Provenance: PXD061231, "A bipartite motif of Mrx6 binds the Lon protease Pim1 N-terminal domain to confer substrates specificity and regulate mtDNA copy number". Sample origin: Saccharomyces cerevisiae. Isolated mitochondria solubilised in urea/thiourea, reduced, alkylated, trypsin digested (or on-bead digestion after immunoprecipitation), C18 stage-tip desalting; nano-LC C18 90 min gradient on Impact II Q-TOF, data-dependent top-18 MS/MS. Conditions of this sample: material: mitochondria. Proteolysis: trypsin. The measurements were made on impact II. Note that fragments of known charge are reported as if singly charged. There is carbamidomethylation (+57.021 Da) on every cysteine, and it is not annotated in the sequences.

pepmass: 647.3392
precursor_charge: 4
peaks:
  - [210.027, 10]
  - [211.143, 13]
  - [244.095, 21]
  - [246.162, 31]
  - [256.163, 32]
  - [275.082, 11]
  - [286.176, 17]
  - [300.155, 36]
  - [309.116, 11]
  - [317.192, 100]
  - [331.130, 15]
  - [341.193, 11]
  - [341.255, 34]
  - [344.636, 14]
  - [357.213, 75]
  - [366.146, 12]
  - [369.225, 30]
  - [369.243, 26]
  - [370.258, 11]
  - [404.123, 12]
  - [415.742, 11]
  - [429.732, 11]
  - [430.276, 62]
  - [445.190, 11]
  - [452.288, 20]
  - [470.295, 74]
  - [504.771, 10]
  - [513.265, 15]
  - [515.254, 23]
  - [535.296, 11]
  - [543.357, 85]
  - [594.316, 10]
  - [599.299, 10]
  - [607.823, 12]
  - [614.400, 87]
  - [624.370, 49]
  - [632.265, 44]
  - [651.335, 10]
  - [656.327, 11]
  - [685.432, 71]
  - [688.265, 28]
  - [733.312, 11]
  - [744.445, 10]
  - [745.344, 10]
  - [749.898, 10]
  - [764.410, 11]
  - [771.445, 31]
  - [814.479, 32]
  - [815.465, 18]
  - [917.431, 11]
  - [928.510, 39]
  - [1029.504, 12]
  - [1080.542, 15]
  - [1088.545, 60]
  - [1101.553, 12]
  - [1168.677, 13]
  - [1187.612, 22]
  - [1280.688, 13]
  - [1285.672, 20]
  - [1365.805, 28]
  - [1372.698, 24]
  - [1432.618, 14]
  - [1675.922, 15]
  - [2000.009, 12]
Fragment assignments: {"b3": 256.163, "CN internal": 275.082, "ALT internal": 286.176, "ADI internal": 300.155, "y3": 317.192, "a4": 341.255, "AALT internal": 357.213, "b4": 369.243, "CNE internal": 404.123, "y4": 430.276, "b5-H2O": 452.288, "b5": 470.295, "y5": 543.357, "y11++": 594.316, "y6": 614.400, "b7": 624.370, "y12++": 651.335, "y7": 685.432, "b8": 771.445, "y8": 814.479, "y9": 928.510, "y10": 1088.545, "b12": 1101.553, "y11": 1187.612, "b14": 1285.672, "y13": 1372.698}
Peptide: LAALTPGFSGADIANVCNEAALIAAR
Match confidence: confident, 99%
Other candidates: none
Modifications: only the fixed ones | Elemental formula: C112H184N32O36S | Error: +0.2 ppm | Cleavages seen: 17 of 25 | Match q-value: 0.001 | From protein: Mitochondrial inner membrane m-AAA protease component YTA12 (YTA12, P40341) | Location: 548-573 | Observed mass: 2585.328 Da | Stretches of unproven order: L1-A3, P6-G7, S9-D12, A24-R26